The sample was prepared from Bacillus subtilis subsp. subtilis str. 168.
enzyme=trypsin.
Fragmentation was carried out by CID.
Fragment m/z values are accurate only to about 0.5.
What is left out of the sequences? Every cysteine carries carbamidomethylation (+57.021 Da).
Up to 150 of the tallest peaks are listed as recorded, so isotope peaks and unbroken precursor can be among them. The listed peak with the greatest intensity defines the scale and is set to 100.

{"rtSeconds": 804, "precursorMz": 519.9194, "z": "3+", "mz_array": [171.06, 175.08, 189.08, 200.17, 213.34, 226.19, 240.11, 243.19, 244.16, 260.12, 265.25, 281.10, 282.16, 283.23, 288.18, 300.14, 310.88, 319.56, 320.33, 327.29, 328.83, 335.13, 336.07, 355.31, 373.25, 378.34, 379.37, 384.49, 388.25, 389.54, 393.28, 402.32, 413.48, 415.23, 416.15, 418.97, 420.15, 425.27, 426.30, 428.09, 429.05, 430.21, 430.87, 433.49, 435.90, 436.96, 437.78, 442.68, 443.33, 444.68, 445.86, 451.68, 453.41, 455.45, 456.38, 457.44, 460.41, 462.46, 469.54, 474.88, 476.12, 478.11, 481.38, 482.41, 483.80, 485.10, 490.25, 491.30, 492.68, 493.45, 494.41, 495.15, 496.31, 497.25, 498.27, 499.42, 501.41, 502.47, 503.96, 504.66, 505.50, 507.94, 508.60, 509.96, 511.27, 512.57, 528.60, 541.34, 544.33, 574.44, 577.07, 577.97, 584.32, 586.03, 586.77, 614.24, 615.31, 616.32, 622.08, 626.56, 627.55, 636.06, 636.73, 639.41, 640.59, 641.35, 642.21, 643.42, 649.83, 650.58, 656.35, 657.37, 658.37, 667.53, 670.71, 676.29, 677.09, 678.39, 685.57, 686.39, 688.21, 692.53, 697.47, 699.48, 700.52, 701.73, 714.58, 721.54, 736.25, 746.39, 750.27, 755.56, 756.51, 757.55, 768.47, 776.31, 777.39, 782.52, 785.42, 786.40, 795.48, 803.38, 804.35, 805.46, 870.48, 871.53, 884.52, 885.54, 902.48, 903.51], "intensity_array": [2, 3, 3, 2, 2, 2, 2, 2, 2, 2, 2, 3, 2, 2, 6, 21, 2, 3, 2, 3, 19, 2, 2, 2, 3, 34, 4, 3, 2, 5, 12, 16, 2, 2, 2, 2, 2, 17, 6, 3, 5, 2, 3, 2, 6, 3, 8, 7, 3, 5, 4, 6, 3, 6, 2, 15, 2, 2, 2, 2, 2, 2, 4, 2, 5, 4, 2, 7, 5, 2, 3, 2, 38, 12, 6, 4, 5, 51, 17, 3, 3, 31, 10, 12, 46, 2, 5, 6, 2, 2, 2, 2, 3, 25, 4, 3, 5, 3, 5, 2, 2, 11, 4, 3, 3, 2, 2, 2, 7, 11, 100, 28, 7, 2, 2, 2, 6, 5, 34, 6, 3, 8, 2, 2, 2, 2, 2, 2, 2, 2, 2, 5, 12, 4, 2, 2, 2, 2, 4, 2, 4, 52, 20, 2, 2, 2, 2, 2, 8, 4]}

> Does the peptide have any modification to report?
Negative.

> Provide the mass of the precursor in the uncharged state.
Subtract 1.00728 from the m/z and multiply the result by 3: 1556.736 Da.

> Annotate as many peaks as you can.
175.08 (y1), 189.08 (b2), 260.12 (b3), 288.18 (y2), 328.83 (y5++ or y8+++), 378.34 (y6++), 388.25 (b4), 393.28 (b8-H2O++), 402.32 (b8++), 425.27 (y3), 426.30 (y3 M+1), 457.44 (y12+++), 496.31 (y4), 497.25 (y4 M+1), 586.03 (y10++), 636.06 (b12++), 656.35 (y5), 657.37 (y5 M+1), 685.57 (y12++), 803.38 (b8), 804.35 (b8 M+1), 902.48 (b9), 903.51 (b9 M+1)

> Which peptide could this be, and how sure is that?
STAKDANDVCAHIR (confident)

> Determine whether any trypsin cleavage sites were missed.
1 missed: after K4.

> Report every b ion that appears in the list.
b2, b3, b4, b8, b9 and b12.